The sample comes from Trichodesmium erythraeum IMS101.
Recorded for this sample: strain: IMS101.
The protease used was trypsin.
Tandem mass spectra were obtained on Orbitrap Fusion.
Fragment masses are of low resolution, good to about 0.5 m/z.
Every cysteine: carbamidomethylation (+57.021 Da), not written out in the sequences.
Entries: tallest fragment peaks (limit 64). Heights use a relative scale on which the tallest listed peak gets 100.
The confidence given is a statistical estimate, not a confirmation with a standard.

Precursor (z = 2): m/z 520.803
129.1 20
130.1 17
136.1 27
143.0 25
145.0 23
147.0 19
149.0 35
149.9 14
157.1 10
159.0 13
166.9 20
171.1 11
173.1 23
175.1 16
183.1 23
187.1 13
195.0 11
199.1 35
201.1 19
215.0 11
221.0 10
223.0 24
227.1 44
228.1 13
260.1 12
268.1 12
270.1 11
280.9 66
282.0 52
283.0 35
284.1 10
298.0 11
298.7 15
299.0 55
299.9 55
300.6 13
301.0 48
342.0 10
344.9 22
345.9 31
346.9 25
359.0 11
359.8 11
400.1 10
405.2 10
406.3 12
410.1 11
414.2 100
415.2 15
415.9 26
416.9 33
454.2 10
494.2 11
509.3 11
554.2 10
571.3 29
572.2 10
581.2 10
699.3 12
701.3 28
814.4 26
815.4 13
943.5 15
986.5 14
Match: PEISSIPGIK
Posterior probability: 0.99
Modified residues: none | Bonds covered: 6 of 9 | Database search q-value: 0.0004 | Protein match: Peptidase S8 and S53, subtilisin, kexin, sedolisin (Tery_2362, Q112J2) | Location: 2-11 | Species: Trichodesmium erythraeum | Stretches of unproven order: S4-I6, P7-G8
Fragment matches:
129.1 y1-H2O+
147.0 y1+
199.1 a2+
227.1 b2+
260.1 y2+
414.2 y4+
415.2 y4+ iso1
701.3 y7+
814.4 y8+
815.4 y8+ iso1
943.5 y9+